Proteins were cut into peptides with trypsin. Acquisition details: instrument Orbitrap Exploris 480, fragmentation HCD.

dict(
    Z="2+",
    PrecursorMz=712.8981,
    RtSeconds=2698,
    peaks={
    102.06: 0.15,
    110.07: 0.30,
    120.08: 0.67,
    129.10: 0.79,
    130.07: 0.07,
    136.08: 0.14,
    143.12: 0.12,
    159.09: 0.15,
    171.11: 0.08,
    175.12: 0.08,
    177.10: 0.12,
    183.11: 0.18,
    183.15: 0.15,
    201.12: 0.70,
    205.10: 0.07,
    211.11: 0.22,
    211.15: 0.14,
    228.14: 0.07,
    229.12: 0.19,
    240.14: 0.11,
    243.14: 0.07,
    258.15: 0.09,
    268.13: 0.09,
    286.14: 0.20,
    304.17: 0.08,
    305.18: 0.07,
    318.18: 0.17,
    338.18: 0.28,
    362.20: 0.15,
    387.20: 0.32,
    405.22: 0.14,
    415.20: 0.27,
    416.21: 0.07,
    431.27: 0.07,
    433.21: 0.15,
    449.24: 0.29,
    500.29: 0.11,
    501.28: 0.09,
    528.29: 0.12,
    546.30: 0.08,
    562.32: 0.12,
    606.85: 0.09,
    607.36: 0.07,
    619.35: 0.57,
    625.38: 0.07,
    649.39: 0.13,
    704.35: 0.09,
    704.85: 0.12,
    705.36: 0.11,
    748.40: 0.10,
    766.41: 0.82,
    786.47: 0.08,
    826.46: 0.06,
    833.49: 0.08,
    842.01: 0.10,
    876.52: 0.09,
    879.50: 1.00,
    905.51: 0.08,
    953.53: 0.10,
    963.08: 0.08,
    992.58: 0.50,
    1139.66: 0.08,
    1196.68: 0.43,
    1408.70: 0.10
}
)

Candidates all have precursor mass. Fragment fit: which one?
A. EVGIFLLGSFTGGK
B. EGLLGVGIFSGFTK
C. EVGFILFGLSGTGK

C, i.e. EVGFILFGLSGTGK.

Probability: 99%
Assigned peaks:
a1 102.06
Imm-F 120.08
y1-H2O 129.10
internal GL-CO 143.12
internal GL 171.11
internal GF-CO 177.10
a2 201.12
internal GF 205.10
b2-H2O 211.11
b2 229.12
a3 258.15
b3-H2O 268.13
b3 286.14
internal VGF 304.17
y3 305.18
internal GFI 318.18
y4 362.20
a4 405.22
b4-H2O 415.20
b4 433.21
y5 449.24
b5-H2O 528.29
b5 546.30
y6 562.32
y7 619.35
y8-H2O 748.40
y8 766.41
y9 879.50
y10 992.58
y11 1139.66
y12 1196.68